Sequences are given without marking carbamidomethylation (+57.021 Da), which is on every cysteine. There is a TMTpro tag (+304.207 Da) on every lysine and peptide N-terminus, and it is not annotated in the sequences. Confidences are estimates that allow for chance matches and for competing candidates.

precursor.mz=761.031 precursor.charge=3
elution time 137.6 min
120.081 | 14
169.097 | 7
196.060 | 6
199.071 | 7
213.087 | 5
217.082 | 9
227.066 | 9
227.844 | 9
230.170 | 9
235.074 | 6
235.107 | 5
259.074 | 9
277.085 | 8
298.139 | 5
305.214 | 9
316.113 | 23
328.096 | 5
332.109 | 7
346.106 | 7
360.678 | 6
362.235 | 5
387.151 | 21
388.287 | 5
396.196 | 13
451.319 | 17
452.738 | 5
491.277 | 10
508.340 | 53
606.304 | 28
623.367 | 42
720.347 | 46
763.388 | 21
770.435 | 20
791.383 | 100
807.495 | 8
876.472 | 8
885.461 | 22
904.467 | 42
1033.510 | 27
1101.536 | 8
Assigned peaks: 791.383 [b5], 508.340 [y2], 720.347 [b4], 904.467 [b6], 623.367 [y3], 606.304 [b3], 1033.510 [b7], 885.461 [y5], 763.388 [a5], 770.435 [y4], 451.319 [y1], 120.081 [imm. F], 491.277 [b2], 305.214 [tag ion], 217.082 [int(SE)], 259.074 [int(EM(ox)-H2O)], 277.085 [int(EM(ox))], 876.472 [a6], 1101.536 [y7], 199.071 [int(SE-H2O)], 332.109 [int(SED)], 235.074 [int(M(ox)S)], 362.235 [b1]
Assignment: GEDNAIEM(ox)SEDFDGK
Conf.: confident, 99%
Modifications: oxidation on M8
Elemental formula: C83[13C]14H151N19[15N]4O37S
Explained intensity: 77%
Cleavages seen: 13 of 14
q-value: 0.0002
From protein: Midasin (MDN1, Q9NU22)
Species: Homo sapiens
Measured neutral mass: 2280.071 Da

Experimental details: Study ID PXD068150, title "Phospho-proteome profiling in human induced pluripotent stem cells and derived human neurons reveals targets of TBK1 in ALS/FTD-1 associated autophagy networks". The sample material stems from Homo sapiens. Proteolysis was carried out with trypsin. Spectra were acquired by HCD fragmentation.